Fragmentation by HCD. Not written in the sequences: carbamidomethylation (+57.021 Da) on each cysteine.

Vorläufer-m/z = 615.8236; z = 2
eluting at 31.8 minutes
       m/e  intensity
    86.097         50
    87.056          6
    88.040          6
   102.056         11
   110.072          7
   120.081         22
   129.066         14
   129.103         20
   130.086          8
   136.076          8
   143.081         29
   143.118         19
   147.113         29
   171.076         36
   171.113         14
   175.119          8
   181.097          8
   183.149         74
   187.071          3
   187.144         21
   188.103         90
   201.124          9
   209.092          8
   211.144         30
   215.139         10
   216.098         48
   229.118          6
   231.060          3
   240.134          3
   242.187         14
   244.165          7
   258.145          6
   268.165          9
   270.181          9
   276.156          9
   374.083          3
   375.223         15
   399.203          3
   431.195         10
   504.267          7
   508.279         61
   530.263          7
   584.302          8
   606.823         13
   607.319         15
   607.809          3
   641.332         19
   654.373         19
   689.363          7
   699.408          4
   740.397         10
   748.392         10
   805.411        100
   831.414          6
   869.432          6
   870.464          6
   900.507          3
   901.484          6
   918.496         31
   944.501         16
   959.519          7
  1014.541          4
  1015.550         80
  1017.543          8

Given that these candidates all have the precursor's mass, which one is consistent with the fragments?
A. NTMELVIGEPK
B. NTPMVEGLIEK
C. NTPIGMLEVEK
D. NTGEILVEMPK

C, which is NTPIGMLEVEK. b and y ions matched to peaks: 5 for A, 6 for B, 10 for C and 5 for D.

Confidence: 99%
Assigned peaks:
y7: 805.411
a2: 188.103
y9: 1015.550
internal PI-CO: 183.149
y9++: 508.279
L/I immonium: 86.097
b2: 216.098
y8: 918.496
internal PI: 211.144
y1: 147.113
y1-H2O: 129.103
internal IG-CO: 143.118
internal PIGMLE: 641.332
y3: 375.223
internal IG: 171.113
parent-H2O++: 606.823
E immonium: 102.056
internal GMLE: 431.195
y6: 748.392
internal PIG: 268.165
y2: 276.156
internal EV-CO: 201.124
y1-NH3: 130.086
y4: 504.267
a1: 87.056
y2-H2O: 258.145
internal EV: 229.118
internal PIGM: 399.203